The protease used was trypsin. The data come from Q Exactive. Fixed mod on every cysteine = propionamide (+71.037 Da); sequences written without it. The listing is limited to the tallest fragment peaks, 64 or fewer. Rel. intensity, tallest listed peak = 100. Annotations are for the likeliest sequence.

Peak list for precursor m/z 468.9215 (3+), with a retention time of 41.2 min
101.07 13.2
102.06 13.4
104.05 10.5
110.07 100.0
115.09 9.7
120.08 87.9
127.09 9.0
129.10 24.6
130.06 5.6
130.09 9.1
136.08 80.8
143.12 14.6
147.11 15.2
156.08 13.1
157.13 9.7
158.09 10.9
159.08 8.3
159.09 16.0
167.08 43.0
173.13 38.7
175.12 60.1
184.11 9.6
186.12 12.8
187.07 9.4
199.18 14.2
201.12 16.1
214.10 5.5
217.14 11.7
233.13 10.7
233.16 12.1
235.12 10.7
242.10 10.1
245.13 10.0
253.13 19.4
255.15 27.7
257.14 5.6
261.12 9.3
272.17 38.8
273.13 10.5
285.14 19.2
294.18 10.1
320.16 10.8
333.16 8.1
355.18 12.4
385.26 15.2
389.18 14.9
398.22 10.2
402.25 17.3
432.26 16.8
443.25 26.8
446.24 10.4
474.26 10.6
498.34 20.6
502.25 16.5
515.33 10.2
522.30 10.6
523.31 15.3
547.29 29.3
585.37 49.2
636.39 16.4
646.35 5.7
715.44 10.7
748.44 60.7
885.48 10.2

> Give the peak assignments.
y1	175.12
y2	272.17
y3	385.26
y4	498.34
y5	585.37
y6	748.44
y7 2+	443.25
y1-NH3	158.09
y2-NH3	255.15
b2-H2O	242.10
b3-H2O	355.18
b4-H2O	502.25
b5-H2O 2+	320.16
a1	101.07
internal-SL-CO	173.13
internal-SL	201.12
internal-FH-CO	257.14
internal-FH	285.14
internal-LFH	398.22
imm. M	104.05
imm. H	110.07
imm. F	120.08
imm. Y	136.08

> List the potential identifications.
QMLFHYSLLPR, 0.99
Likely co-fragmented peptide: FNAINEAVDAVSR [z=3] - b3 333.16, y4 432.26, b4 446.24, y5 547.29